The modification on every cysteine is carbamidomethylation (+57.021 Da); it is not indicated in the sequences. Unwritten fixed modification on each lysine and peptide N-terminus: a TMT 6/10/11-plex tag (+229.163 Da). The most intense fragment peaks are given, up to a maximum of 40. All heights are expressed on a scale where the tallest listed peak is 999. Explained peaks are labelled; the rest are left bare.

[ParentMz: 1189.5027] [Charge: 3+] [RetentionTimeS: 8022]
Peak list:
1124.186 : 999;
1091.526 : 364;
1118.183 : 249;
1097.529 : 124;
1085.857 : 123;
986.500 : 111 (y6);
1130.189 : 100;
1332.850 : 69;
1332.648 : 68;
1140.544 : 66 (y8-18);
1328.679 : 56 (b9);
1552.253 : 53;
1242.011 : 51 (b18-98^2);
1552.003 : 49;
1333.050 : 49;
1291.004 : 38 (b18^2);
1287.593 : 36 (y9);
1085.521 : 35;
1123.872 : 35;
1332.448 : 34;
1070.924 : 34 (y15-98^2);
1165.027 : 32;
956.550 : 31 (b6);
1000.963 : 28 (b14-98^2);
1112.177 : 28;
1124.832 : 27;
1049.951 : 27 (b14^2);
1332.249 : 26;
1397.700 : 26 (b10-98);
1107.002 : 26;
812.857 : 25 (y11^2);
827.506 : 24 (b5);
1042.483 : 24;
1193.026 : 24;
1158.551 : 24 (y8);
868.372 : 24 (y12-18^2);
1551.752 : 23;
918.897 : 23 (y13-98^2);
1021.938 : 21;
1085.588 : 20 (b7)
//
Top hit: LEEIIEENES[Phospho]HT[Phospho]ERT[Phospho]EGDNFMMSK, probability 90%
Theoretical neutral mass: 3565.4838 Da | Bonds covered: 9 of 23 | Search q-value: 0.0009 | Species: Plasmodium falciparum

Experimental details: Derived from Plasmodium falciparum 3D7. Digestion enzyme: trypsin. Spectra were recorded on Orbitrap Eclipse using CID fragmentation.